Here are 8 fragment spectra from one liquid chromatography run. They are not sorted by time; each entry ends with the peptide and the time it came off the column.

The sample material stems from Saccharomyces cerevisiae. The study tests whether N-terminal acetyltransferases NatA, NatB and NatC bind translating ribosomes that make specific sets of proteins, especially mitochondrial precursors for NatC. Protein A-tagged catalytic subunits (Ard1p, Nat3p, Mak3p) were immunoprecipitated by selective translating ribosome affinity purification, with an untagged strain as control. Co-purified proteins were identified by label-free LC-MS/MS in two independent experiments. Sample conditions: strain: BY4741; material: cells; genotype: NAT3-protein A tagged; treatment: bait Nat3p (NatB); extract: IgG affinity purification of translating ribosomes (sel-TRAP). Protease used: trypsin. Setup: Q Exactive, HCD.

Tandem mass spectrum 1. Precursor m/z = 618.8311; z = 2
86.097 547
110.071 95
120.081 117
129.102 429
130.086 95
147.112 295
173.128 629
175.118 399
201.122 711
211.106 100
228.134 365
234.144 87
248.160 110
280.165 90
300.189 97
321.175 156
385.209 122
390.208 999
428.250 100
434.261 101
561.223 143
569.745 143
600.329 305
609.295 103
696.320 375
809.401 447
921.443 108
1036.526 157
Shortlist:
1) SLVQLSTMETK (near certain)
Assignments: y1 147.11, y2 248.16, y5 609.30, y6 696.32, y7 809.40, y9 1036.53, b2 201.12, b3 300.19, b4 428.25, y1-H2O 129.10, y1-NH3 130.09, a2 173.13, internal-VQ 228.13, immonium L/I 86.10
RT (min): 43.0

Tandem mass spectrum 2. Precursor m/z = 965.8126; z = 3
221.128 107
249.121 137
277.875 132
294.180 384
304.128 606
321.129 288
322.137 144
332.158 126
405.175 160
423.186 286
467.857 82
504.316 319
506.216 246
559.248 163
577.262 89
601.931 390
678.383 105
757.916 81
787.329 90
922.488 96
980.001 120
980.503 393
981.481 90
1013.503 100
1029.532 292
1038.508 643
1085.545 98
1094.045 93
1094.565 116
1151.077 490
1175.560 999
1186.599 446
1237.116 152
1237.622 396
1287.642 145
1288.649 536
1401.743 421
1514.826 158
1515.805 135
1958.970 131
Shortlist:
1) SSFTTANEVDSEILLLHGSSESSPIFK (near certain)
Assignments: y2 294.18, y4 504.32, y6 678.38, y9 981.48, y10 1038.51, y11 1175.56, y12 1288.65, y13 1401.74, y14 1514.83, y14(2+) 757.92, y17(2+) 922.49, y18 1958.97, y18(2+) 980.00, y19(2+) 1029.53, y20(2+) 1094.05, y21(2+) 1151.08, y22(2+) 1186.60, y23(2+) 1237.12, y24(2+) 1287.64, b3 322.14, b4 423.19, y20-NH3(2+) 1085.55, b3-H2O 304.13, b4-H2O 405.18, b5-H2O 506.22, b6-H2O 577.26, internal-FT-CO 221.13, internal-FT 249.12, y23(2+) 13C 1237.62
RT (min): 66.6

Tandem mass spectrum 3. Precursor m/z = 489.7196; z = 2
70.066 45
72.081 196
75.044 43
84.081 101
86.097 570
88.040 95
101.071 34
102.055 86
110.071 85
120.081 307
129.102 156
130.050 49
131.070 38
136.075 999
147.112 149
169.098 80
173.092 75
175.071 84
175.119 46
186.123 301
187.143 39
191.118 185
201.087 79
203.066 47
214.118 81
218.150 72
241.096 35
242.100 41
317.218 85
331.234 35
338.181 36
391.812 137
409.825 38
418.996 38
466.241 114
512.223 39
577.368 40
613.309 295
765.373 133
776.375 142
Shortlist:
1) DSYFQYR (near certain)
Assignments: y1 175.12, y2 338.18, y3 466.24, y4 613.31, y5 776.38, b2 203.07, a1 88.04, a2 175.07, immonium Q 101.07, immonium F 120.08, immonium Y 136.08
RT (min): 39.2

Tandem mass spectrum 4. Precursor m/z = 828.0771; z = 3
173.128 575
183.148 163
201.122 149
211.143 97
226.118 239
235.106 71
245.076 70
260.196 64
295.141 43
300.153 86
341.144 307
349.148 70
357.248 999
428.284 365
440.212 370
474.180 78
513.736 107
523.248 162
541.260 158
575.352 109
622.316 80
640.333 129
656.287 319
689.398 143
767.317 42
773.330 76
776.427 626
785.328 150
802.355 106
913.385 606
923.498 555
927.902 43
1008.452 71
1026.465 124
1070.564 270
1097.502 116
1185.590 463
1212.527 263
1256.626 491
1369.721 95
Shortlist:
1) SIPQDVTDEQLADFFSNFAPIK (near certain)
Assignments: y2 260.20, y3 357.25, y4 428.28, y5 575.35, y6 689.40, y7 776.43, y8 923.50, y9 1070.56, y10 1185.59, y11 1256.63, y12 1369.72, b2 201.12, b5 541.26, b6 640.33, b5-H2O 523.25, b6-H2O 622.32, a2 173.13, internal-IP-CO 183.15, internal-IP 211.14, internal-PQ 226.12, internal-FS 235.11, internal-DE 245.08, internal-FF 295.14, internal-LAD 300.15, internal-PQD 341.14, internal-FSN 349.15, internal-PQDV 440.21, internal-TDEQ 474.18, internal-PQDVTD 656.29
RT (min): 90.8

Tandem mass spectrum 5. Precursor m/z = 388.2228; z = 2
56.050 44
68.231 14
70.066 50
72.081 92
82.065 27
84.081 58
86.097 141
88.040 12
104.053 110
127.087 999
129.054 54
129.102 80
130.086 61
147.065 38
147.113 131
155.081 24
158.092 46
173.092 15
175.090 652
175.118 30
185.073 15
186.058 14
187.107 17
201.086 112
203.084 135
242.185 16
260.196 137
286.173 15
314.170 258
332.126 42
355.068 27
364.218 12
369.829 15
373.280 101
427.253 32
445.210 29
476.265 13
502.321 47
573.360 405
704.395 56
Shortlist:
1) AMAELLK (near certain)
Assignments: y1 147.11, y2 260.20, y3 373.28, y4 502.32, y5 573.36, y6 704.40, b2 203.08, y1-H2O 129.10, y1-NH3 130.09, y2-H2O 242.19, b2-H2O 185.07, a2 175.09, internal-AE-CO 173.09, internal-AE 201.09, internal-AEL 314.17, internal-MAE 332.13, internal-AELL 427.25, internal-MAEL 445.21, immonium K-NH3 84.08, immonium L/I 86.10, immonium M 104.05
RT (min): 33.0

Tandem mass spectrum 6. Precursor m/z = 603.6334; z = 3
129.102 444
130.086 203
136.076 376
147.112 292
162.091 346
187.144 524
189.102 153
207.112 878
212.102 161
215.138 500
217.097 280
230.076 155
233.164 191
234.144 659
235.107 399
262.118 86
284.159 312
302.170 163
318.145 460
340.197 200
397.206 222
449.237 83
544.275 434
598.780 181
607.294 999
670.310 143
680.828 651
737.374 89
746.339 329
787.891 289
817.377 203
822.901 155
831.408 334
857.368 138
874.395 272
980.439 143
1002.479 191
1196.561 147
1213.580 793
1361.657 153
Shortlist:
1) FSTLFPNKQSDFYSK (near certain)
Assignments: y1 147.11, y2 234.14, y3 397.21, y4 544.28, y6 746.34, y7 874.40, y8 1002.48, y10 1213.58, y10(2+) 607.29, y11(2+) 680.83, y12(2+) 737.37, y13(2+) 787.89, y14(2+) 831.41, b2 235.11, b4 449.24, y1-H2O 129.10, y1-NH3 130.09, y7-NH3 857.37, y10-NH3 1196.56, y10-NH3(2+) 598.78, b2-H2O 217.10, b3-H2O 318.15, a2 207.11, internal-TL-CO 187.14, internal-PN 212.10, internal-TL 215.14, internal-STL-H2O 284.16, internal-STL 302.17, internal-PNK 340.20, internal-PNKQSD 670.31, immonium Y 136.08
RT (min): 46.6

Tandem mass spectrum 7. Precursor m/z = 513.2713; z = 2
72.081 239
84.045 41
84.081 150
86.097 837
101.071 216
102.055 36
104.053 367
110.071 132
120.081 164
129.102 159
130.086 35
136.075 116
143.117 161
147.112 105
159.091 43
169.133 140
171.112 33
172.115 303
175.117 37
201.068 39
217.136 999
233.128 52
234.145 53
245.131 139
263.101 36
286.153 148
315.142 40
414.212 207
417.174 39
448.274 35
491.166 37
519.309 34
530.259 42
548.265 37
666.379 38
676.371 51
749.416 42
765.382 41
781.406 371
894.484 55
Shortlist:
1) MIDFATLSK (near certain)
Assignments: y1 147.11, y2 234.15, y4 448.27, y5 519.31, y6 666.38, y7 781.41, y8 894.48, b2 245.13, y1-H2O 129.10, y1-NH3 130.09, a2 217.14, internal-DF 263.10, immonium K-NH3 84.08, immonium L/I 86.10, immonium M 104.05, immonium F 120.08
RT (min): 52.2

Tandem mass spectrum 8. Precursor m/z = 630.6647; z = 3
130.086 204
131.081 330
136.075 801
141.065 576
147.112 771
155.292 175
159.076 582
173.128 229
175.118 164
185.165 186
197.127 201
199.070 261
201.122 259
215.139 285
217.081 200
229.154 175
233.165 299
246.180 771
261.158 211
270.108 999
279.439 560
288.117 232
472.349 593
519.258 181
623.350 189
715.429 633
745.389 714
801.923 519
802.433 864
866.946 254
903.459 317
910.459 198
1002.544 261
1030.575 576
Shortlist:
1) ASELDESKDSIQDLIVK (near certain)
Assignments: y1 147.11, y2 246.18, y4 472.35, y6 715.43, y9 1030.58, y11(2+) 623.35, y13(2+) 745.39, y14(2+) 801.92, b2 159.08, b3 288.12, y1-NH3 130.09, y2-NH3 229.15, b2-H2O 141.07, b3-H2O 270.11, a2 131.08, internal-SI-CO 173.13, internal-SE-H2O 199.07, internal-SI 201.12, internal-SE 217.08
RT (min): 52.2